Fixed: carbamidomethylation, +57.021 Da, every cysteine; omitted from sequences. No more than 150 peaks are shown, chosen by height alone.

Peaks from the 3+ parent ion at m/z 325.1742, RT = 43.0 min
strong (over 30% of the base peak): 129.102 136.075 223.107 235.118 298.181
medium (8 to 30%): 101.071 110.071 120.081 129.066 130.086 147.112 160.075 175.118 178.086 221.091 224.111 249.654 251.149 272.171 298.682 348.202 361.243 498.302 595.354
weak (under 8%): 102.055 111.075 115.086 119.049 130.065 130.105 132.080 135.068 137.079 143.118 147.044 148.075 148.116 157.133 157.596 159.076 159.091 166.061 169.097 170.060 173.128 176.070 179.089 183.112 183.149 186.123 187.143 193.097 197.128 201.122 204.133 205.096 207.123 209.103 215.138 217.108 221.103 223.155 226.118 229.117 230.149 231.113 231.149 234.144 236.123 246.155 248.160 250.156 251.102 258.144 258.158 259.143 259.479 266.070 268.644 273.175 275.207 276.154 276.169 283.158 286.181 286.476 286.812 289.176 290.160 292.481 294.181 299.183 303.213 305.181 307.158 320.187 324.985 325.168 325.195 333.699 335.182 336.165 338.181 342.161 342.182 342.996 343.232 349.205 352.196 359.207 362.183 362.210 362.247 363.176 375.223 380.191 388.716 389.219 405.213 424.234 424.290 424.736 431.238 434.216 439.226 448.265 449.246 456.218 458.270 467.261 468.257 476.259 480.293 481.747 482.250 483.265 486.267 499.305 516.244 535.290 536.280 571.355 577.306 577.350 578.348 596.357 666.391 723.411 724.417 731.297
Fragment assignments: 223.107 is a2; 136.075 is immonium Y; 298.181 is y5²⁺; 235.118 is int. PH; 129.102 is y1-H2O; 595.354 is y5; 147.112 is y1; 101.071 is int. GA-CO; 361.243 is y3; 130.086 is y1-NH3; 498.302 is y4; 298.682 is y5²⁺ 13C; 129.066 is int. GA; 110.071 is immonium H; 224.111 is a2 13C; 348.202 is int. PHI; 251.149 is int. HI; 249.654 is y4²⁺; 221.091 is int. YG; 248.160 is y2; 596.357 is y5 13C; 223.155 is int. HI-CO; 723.411 is y7; 207.123 is int. PH-CO; 137.079 is immonium Y 13C; 449.246 is int. PHIT; 197.128 is int. IT-H2O; 236.123 is int. PH 13C; 499.305 is y4 13C; 362.247 is y3 13C; 363.176 is int. GAPH; 289.176 is y5-H2O²⁺; 193.097 is int. YG-CO; 251.102 is b2; 362.210 is y7²⁺; 333.699 is y6²⁺; 250.156 is y4²⁺ 13C; 352.196 is int. HIT; 349.205 is int. PHI 13C; 724.417 is y7 13C; 215.138 is int. IT; 130.105 is y1-H2O 13C; 230.149 is y2-H2O; 187.143 is int. IT-CO; 480.293 is y4-H2O; 226.118 is int. GAP; 169.097 is int. AP; 666.391 is y6; 299.183 is y5²⁺ 13C2; 111.075 is immonium H 13C; 343.232 is y3-H2O; 148.116 is y1 13C
Possible sequences:
1. SYGAPHITK [99%]
Mods: none
Molecular formula: C44H68N12O13
Calculated monoisotopic mass: 972.5029 Da
Intensity explained: 69%
Observed mass: 972.501 Da

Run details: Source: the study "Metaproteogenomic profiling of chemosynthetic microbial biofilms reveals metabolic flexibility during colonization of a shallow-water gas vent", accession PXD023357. Conditions of this sample: organism: microbial mat metagenome (Epsilon- and Gammaproteobacteria); material: filamentous microbial biofilm; setting: shallow-water marine gas vent, about 3 m depth; extract: total protein, Laemmli buffer and urea, in-gel trypsin digest; method: label-free nanoLC-MS/MS, C18, Q Exactive HF, data-dependent acquisition. Protein cleavage by trypsin.